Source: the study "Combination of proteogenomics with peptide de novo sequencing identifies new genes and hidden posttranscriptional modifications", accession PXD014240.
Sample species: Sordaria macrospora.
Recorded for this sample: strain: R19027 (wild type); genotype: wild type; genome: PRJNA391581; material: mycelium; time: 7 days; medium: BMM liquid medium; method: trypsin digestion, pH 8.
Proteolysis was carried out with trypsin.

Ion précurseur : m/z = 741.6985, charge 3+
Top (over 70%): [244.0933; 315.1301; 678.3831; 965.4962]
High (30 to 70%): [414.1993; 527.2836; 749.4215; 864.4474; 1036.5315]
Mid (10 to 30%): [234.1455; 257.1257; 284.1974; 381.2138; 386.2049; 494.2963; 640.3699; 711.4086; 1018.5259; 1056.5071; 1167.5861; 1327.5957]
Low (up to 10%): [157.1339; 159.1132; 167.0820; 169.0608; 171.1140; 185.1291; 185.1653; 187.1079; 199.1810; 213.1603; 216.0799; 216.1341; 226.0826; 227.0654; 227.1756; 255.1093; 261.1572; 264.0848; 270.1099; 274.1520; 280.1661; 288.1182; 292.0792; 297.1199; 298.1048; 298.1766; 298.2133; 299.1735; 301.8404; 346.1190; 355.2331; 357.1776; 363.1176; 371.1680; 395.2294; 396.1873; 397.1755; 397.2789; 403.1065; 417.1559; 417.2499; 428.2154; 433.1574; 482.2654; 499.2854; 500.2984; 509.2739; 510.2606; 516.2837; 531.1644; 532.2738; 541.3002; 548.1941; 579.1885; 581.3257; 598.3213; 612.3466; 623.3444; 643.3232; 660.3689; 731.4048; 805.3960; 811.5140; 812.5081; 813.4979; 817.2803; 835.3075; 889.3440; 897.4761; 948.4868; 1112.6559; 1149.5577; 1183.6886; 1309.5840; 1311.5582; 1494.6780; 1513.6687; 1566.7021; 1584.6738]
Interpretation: DQAVLIAGQC(cam)MATDAPSLFSK [99%]
Modifications: carbamidomethylation on C10; Calculated monoisotopic mass: 2222.0711 Da; Backbone bonds with an ion: 17 of 20; Protein match: propanoyl-CoA C-acyltransferase (SMACR_08249, A0A8S8ZMG0); Position in protein: 242-262; Precursor neutral mass: 2222.074 Da; Order not shown by the fragments: D1-Q2, G8-Q9, S20-K21
Fragment matches: int. IA-CO at 157.1339; int. AV at 171.1140; int. IA at 185.1291; int. VL-CO at 185.1653; int. LI-CO at 199.1810; int. VL at 213.1603; y2-H2O at 216.1341; b2-H2O at 226.0826; b2-NH3 at 227.0654; int. LI at 227.1756; y2 at 234.1455; b2 at 244.0933; int. AGQ at 257.1257; int. C(cam)M-CO at 264.0848; int. ATD-H2O at 270.1099; int. PSL-H2O at 280.1661; int. AVL at 284.1974; int. ATD at 288.1182; int. C(cam)M at 292.0792; b3-H2O at 297.1199; b3-NH3 at 298.1048; int. PSL at 298.1766; int. LIA at 298.2133; int. QAV at 299.1735; b3 at 315.1301; int. GQC(cam) at 346.1190; int. LIAG at 355.2331; int. C(cam)MA at 363.1176; y3 at 381.2138; a4 at 386.2049; b4-H2O at 396.1873; b4-NH3 at 397.1755; int. AVLI at 397.2789; b4 at 414.1993; int. AGQC(cam) at 417.1559; y4 at 494.2963; a5 at 499.2854; b5-H2O at 509.2739; b5-NH3 at 510.2606; b5 at 527.2836; int. PSLFS at 532.2738; y5 at 581.3257; b6-NH3 at 623.3444; b6 at 640.3699; y6-H2O at 660.3689; y6 at 678.3831; b7 at 711.4086; y7-H2O at 731.4048; y7 at 749.4215; y8 at 864.4474; y9 at 965.4962; y10-H2O at 1018.5259; y10 at 1036.5315; b10 at 1056.5071; y11-H2O at 1149.5577; y12-H2O at 1309.5840; y12 at 1327.5957; y14-H2O at 1494.6780; y15-NH3 at 1566.7021